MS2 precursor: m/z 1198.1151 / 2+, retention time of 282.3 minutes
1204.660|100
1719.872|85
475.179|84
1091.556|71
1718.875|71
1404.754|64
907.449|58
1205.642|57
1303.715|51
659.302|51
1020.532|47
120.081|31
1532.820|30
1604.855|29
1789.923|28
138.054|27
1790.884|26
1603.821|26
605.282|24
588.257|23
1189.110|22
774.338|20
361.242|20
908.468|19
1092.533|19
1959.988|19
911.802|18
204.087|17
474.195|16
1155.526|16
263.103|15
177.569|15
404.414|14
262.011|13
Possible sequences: {"QTFDLADAQTVLALSEC[+57.0215]AVTLK via the M+1 peak": "90%"}
Matched intensity: 73%
Residues the ladder does not order: Q1-L5, D7-A8, S15-V19, T20-K22
Fragment annotation:
mz,ion
120.081,imm(F)
361.242,y3
474.195,b4-18
475.179,b4-17
588.257,b5-17
605.282,b5
659.302,b6-17
774.338,b7-17
907.449,y8
1020.532,y9
1091.556,y10
1189.110,prec-17^2
1204.660,y11
1303.715,y12
1404.754,y13
1532.820,y14
1718.875,y16
1719.872,y16+i
1789.923,y17

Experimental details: This one is from Homo sapiens. Sample details: fraction: 02. Digestion: trypsin. The peptide ions were fragmented by HCD.